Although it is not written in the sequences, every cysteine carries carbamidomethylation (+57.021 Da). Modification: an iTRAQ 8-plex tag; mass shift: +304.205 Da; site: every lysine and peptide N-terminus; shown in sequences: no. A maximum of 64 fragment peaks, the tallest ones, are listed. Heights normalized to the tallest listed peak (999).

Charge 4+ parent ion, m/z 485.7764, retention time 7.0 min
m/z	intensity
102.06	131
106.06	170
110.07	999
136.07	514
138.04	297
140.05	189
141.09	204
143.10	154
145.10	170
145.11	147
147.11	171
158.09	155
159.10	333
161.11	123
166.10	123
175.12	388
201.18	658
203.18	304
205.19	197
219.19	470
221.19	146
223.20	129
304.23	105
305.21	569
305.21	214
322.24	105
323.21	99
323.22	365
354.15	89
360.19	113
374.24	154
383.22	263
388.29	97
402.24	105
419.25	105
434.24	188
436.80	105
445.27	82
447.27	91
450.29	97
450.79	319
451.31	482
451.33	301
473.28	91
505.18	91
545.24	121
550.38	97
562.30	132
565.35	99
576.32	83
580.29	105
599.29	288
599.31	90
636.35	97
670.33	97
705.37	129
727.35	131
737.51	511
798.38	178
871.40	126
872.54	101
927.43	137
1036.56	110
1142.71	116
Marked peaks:
175.12	y1 +R
383.22	y3 +HA
599.29	y5 +SE
670.33	y6 +A
727.35	y7 +G
798.38	y8 +A
927.43	y9 +E
737.51	b1 +K
450.79	b2 2+ +Y
1142.71	b4 +IE
102.06	imm. E
110.07	imm. H
136.07	imm. Y
Proposed peptides:
#1 KYIEAGASEHAR (99%)
Mods: only the fixed ones; Calculated mass: 1939.0737 Da; Backbone bonds with an ion: 9 of 11; Observed mass: 1939.076 Da

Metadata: Taxon: Arachis hypogaea. The sample: run type: fraction series; material: shell; extract: high-pH reversed-phase peptide fraction; itraq channels: mixed treatment conditions. The protease here was trypsin. Spectra were acquired on TripleTOF 5600.